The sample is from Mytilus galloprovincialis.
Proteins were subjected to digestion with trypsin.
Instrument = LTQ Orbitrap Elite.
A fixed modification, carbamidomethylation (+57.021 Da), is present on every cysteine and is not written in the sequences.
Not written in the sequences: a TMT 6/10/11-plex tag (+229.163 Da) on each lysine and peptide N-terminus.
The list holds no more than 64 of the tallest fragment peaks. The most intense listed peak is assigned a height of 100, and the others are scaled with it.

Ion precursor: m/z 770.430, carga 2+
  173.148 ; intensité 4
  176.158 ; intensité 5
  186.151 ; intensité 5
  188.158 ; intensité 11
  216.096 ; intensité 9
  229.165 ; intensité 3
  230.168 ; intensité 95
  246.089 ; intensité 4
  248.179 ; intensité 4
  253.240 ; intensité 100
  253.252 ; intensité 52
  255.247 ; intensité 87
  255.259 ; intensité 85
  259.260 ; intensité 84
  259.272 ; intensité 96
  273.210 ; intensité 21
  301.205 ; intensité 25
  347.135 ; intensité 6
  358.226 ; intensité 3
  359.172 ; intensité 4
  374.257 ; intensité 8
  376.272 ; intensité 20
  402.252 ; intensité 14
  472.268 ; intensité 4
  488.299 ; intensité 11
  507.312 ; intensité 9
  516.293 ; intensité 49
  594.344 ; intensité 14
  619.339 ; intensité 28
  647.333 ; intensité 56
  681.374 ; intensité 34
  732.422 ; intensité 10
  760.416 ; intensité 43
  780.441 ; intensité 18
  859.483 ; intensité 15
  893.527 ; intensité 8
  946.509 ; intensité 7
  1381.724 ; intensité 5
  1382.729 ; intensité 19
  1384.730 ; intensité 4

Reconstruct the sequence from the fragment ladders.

With m/z 770.430 and charge 2+, the precursor has a neutral mass of 1538.845 Da.

From the C-terminus, the y series, with water plus one proton (19.018) as its origin:
y1 376.272: +357.254 = K(+229.16)
y2 507.312: +131.040 = M
y3 594.344: +87.032 = S
y4 681.374: +87.030 = S
y5 780.441: +99.067 = V
y6 893.527: +113.086 = L/I
Whole peptide (MH+) minus the last y ion: 646.33 = residues not identified by this step

b-ion ladder, read starting at the N-terminus, from a single proton (1.007):
b1 301.205: +300.198 = A with the terminal +229.16
b2 402.252: +101.047 = T
b3 516.293: +114.041 = N
b4 647.333: +131.040 = M
b5 760.416: +113.083 = L/I
b6 859.483: +99.067 = V
b7 946.509: +87.026 = S
Spacing between the final b ion and MH+ minus water: 575.33 = residues not identified by this step

Peptide matched to the spectrum: ATNMLVSSMK, computed mass 1538.857 Da. The steps do not tell L from I, so the letters chosen there are not shown by the ladders.

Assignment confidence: 0.99
What each peak is: cleaved tag at 230.168; a1 at 273.210; b1 at 301.205; int. TNM at 347.135; int. NML at 359.172; a2 at 374.257; y1 at 376.272; b2 at 402.252; a3 at 488.299; y2 at 507.312; b3 at 516.293; y3 at 594.344; a4 at 619.339; b4 at 647.333; y4 at 681.374; a5 at 732.422; b5 at 760.416; y5 at 780.441; b6 at 859.483; y6 at 893.527; b7 at 946.509